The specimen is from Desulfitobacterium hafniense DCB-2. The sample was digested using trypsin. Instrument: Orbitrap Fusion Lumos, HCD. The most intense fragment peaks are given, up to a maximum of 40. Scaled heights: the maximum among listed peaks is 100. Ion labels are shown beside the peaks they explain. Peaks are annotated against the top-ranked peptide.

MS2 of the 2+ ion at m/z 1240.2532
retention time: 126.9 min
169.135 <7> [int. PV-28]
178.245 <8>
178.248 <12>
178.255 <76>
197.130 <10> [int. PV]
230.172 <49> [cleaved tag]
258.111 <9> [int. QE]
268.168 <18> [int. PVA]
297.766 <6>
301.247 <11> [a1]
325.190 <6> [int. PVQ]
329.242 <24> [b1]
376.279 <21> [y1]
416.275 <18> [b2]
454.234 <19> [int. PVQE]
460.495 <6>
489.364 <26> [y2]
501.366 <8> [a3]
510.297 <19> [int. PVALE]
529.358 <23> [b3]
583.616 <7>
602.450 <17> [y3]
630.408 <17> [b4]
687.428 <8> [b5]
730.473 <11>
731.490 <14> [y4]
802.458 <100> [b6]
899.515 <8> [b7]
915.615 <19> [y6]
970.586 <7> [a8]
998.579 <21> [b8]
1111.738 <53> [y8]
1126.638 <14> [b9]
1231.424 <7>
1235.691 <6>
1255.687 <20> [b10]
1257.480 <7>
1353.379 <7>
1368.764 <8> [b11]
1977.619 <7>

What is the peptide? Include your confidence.
1) [TMT6plex]-VSLTGDPVQEIPVALEILK[TMT6plex] | 99%

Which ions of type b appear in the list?
b1, b2, b3, b4, b5, b6, b7, b8, b9, b10 and b11.

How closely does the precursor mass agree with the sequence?
The m/z should be 1240.2430 in theory, so the error is +8.2 ppm.